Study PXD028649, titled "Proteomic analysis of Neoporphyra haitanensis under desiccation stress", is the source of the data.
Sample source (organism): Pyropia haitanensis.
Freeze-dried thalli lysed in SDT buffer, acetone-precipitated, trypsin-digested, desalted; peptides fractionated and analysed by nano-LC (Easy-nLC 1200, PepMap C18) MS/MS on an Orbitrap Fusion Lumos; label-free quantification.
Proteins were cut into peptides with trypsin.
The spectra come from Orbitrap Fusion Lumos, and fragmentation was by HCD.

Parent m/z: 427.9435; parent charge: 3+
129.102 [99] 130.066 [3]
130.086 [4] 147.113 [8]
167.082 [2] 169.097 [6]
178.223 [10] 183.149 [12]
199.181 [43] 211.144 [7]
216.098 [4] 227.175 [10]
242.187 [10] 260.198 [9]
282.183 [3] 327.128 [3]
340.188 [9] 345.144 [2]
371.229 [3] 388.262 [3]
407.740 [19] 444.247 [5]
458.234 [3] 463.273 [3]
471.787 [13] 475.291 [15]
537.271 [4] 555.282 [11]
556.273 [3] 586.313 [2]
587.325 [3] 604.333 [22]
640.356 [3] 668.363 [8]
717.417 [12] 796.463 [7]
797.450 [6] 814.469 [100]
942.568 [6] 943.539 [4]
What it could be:
  LILKPIESQLK | 0.50
  LLLKPIESQLK | 0.50
Neutral mass: 1280.809 Da
Labelled peaks (first sequence): {"814.469": "y7", "129.102": "y1-H2O", "199.181": "a2", "604.333": "y5", "407.740": "y7(2+)", "475.291": "y4", "471.787": "y8(2+)", "183.149": "internal-PI-CO", "717.417": "y6", "555.282": "internal-PIESQ", "242.187": "y2-H2O", "227.175": "b2", "260.198": "y2", "340.188": "internal-PIE", "147.113": "y1", "668.363": "internal-PIESQL", "796.463": "y7-H2O", "211.144": "internal-PI", "942.568": "y8", "797.450": "y7-NH3", "216.098": "internal-SQ", "130.086": "y1-NH3", "463.273": "y8-NH3(2+)", "388.262": "y3", "371.229": "y3-NH3", "345.144": "internal-ESQ"}